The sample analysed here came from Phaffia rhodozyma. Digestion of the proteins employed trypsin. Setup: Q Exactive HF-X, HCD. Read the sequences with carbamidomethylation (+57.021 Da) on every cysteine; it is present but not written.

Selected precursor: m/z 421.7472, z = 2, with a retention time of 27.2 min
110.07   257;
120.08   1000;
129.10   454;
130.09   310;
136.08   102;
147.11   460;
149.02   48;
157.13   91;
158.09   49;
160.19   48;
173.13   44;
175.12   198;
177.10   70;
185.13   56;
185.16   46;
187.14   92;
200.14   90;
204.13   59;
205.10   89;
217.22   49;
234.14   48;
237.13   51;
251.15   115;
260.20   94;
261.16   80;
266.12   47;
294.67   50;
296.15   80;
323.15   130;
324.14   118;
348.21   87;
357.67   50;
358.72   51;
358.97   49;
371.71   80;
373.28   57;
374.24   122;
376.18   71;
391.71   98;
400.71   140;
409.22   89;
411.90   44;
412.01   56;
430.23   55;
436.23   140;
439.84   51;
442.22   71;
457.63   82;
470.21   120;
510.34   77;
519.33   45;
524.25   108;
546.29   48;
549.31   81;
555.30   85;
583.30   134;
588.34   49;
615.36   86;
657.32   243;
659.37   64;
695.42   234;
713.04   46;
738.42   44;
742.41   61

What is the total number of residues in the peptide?
7 amino acid residues.

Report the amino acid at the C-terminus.
Lysine, i.e. K.

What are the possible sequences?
{"FGQHILK": 0.99}

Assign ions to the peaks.
| m/z | ion |
|---|---|
| 110.07 | H immonium |
| 120.08 | F immonium |
| 129.10 | y1-H2O |
| 130.09 | y1-NH3 |
| 147.11 | y1 |
| 177.10 | a2 |
| 205.10 | b2 |
| 251.15 | internal-HI |
| 260.20 | y2 |
| 266.12 | internal-QH |
| 323.15 | internal-GQH |
| 348.21 | y6^2 |
| 373.28 | y3 |
| 436.23 | internal-GQHI |
| 442.22 | a4 |
| 470.21 | b4 |
| 510.34 | y4 |
| 555.30 | a5 |
| 583.30 | b5 |
| 695.42 | y6 |

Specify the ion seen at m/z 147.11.
m/z 147.11 is identified as y1, representing the last residue (K), charge 1+.